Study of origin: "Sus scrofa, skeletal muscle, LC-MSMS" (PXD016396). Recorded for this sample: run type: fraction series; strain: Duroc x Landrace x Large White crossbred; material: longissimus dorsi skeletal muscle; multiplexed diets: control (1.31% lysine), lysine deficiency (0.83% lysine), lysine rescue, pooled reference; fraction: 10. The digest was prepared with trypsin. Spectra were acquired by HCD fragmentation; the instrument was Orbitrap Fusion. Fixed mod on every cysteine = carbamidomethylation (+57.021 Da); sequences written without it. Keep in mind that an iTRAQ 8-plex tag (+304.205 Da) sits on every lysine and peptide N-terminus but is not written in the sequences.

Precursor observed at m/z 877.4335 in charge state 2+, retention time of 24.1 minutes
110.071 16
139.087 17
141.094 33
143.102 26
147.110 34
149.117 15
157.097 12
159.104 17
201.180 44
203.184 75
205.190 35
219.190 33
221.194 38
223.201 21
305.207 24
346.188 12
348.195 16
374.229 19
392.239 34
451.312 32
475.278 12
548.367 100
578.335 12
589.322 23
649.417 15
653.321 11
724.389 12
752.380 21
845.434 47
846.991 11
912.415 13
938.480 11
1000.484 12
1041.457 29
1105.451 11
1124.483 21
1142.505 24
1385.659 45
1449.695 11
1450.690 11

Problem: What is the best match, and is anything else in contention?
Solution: SM[+15.9949]NYCETPK (prob. 0.99)

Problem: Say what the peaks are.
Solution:
392.239: b1
451.312: y1
475.278: b2-CH4SO
548.367: y2
589.322: b3-CH4SO
649.417: y3
653.321: b3
752.380: b4-CH4SO
845.434: precursor-CH4SO(2+)
912.415: b5-CH4SO
938.480: y5
1041.457: b6-CH4SO
1105.451: b6
1142.505: b7-CH4SO